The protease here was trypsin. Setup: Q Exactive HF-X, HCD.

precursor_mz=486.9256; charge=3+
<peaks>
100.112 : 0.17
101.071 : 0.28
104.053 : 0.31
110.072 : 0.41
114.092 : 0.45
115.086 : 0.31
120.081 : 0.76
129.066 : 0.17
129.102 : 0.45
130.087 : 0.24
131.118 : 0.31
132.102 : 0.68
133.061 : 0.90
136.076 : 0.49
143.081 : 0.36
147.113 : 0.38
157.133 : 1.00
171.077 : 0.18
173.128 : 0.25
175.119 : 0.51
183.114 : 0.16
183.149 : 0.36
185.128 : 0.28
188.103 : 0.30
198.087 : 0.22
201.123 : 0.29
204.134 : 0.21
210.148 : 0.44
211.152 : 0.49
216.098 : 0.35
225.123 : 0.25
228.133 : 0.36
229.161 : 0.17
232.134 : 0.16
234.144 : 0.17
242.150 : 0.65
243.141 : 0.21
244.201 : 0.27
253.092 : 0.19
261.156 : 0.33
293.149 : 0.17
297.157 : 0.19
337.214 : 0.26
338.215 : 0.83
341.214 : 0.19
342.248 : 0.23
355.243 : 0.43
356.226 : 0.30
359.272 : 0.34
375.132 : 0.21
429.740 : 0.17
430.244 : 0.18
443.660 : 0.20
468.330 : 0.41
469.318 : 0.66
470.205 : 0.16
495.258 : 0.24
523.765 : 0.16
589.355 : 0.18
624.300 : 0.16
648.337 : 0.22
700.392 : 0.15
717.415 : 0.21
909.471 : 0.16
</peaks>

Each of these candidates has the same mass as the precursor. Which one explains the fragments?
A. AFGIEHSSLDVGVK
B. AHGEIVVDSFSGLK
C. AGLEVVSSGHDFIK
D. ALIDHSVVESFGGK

Select D (ALIDHSVVESFGGK).

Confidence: high
Peak annotations:
147.113  y1
204.134  y2
261.156  y3
495.258  y5
624.300  y6
909.471  y9
523.765  y10(2+)
185.128  b2
129.102  y1-H2O
130.087  y1-NH3
157.133  a2
110.072  immonium H
120.081  immonium F